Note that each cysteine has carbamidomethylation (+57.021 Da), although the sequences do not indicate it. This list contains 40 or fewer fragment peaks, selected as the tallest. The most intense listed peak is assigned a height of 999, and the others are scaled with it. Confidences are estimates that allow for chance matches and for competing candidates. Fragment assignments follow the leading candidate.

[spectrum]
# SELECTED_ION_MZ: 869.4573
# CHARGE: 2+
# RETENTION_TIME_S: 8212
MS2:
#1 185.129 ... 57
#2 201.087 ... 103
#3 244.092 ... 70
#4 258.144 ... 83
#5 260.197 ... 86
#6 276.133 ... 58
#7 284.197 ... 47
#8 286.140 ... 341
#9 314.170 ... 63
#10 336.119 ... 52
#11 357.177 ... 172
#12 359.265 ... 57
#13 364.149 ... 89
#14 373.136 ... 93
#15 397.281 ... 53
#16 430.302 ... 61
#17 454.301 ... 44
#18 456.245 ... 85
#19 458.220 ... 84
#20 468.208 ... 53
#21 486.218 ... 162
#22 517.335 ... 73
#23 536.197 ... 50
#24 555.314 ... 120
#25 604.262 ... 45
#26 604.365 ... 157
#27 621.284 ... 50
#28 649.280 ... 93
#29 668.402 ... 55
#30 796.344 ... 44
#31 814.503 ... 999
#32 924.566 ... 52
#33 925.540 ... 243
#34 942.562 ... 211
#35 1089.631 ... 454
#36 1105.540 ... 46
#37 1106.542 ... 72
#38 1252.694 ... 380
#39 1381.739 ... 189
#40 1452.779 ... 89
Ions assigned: 185.129 internal IA, 201.087 internal AE, 258.144 a3, 260.197 y2, 276.133 internal FQ, 284.197 internal AVL, 286.140 b3, 314.170 internal IAE, 357.177 b4, 359.265 y3, 364.149 internal AEY, 430.302 y4, 456.245 internal PISSA, 468.208 b5-H2O, 486.218 b5, 517.335 y5, 555.314 internal PISSAV, 604.365 y6, 621.284 a6, 649.280 b6, 796.344 b7, 814.503 y8, 925.540 y9-NH3, 942.562 y9, 1089.631 y10, 1252.694 y11, 1381.739 y12, 1452.779 y13
Candidate: GDIAEYFQPISSAVLK
Certainty: 0.99
Alternative assignments: nothing close
Modifications: none; Molecular formula: C80H124N18O25; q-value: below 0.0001; Taxon: Aquifex aeolicus; Measured neutral mass: 1736.900 Da

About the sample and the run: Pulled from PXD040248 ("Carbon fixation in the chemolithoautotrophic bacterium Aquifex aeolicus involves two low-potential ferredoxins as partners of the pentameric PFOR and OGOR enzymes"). Organism of origin: Aquifex aeolicus. Experimental condition: strain: VF5; material: cells; medium: SME mineral medium with thiosulfate under H2/CO2; time: late exponential phase; extract: total protein extract (5% SDS), S-Trap digestion. Enzymatic digestion was performed using trypsin. Measured on Q Exactive (HCD).